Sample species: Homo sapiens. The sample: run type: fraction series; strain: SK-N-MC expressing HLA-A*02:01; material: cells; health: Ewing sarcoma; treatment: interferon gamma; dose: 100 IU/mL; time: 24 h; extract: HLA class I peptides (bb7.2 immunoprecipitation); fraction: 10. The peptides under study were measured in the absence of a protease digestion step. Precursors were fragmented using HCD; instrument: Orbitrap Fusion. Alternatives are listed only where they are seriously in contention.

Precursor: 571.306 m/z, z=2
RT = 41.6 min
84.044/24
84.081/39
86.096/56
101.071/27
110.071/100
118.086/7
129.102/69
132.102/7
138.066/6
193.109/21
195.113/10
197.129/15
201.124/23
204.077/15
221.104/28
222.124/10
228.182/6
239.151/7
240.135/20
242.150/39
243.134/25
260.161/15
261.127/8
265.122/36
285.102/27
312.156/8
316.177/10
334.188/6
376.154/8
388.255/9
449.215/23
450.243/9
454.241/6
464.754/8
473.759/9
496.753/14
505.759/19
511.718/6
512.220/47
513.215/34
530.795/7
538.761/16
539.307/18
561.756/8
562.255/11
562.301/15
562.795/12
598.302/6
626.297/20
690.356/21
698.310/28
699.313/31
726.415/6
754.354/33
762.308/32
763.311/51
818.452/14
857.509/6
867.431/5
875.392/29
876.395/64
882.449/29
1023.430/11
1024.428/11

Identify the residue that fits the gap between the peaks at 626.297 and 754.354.
The gap is 128.057, which matches glutamine (Q), residue mass 128.059.

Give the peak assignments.
132.102 is y1, 260.161 is y2, 388.255 is y3, 857.509 is y7, 285.102 is b2, 513.215 is b4, 626.297 is b5, 754.354 is b6, 882.449 is b7, 505.759 is b8^2, 242.150 is y2-H2O, 243.134 is y2-NH3, 726.415 is y6-H2O, 221.104 is b2-CH4SO, 334.188 is b3-CH4SO, 449.215 is b4-CH4SO, 690.356 is b6-CH4SO, 818.452 is b7-CH4SO, 496.753 is b8-H2O^2, 598.302 is a5, 539.307 is p-CH4SO^2, 562.301 is p-H2O^2, 562.795 is p-NH3^2, 376.154 is int M(ox)LD, 84.044 is Q-NH3 immonium, 84.081 is K-NH3 immonium, 86.096 is L/I immonium, 101.071 is Q immonium, 110.071 is H immonium

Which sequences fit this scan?
HM(ox)LDLQKQL
How sure: 0.99

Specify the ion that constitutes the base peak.
Ion: H immonium. m/z: 110.071. Corresponds to the immonium ion of histidine.

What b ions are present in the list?
b2, b4, b5, b6, b7 and b8.

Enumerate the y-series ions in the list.
y1, y2, y3 and y7.

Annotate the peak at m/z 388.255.
The ion at m/z 388.255 is y3, corresponding to the last 3 residues (KQL), charge 1+.